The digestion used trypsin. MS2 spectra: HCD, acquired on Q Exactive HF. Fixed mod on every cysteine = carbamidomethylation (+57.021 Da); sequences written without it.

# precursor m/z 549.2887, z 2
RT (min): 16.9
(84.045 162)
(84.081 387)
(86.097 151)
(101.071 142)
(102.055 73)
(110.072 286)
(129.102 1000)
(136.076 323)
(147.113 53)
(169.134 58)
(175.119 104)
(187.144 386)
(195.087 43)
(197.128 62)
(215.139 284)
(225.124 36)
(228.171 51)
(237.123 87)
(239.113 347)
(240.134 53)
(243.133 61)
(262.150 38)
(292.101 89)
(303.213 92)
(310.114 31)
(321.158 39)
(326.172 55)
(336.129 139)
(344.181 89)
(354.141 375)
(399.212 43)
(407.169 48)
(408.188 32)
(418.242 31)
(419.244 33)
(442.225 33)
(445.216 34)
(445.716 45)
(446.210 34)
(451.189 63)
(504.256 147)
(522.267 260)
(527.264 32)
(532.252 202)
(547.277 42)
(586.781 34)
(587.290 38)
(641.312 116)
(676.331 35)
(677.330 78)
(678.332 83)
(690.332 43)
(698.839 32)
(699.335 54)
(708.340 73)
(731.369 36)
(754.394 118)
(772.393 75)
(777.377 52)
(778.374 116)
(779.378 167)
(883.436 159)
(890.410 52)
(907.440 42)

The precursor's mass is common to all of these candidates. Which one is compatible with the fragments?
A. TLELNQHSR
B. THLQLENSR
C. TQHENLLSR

Answer: A, TLELNQHSR.

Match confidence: confident
Matched peaks:
175.119  y1
262.150  y2
399.212  y3
527.264  y4
641.312  y5
321.158  y5^2
754.394  y6
883.436  y7
442.225  y7^2
215.139  b2
344.181  b3
197.128  b2-H2O
326.172  b3-H2O
187.144  a2
84.045  E-H2O immonium
86.097  L/I immonium
101.071  Q immonium
102.055  E immonium
110.072  H immonium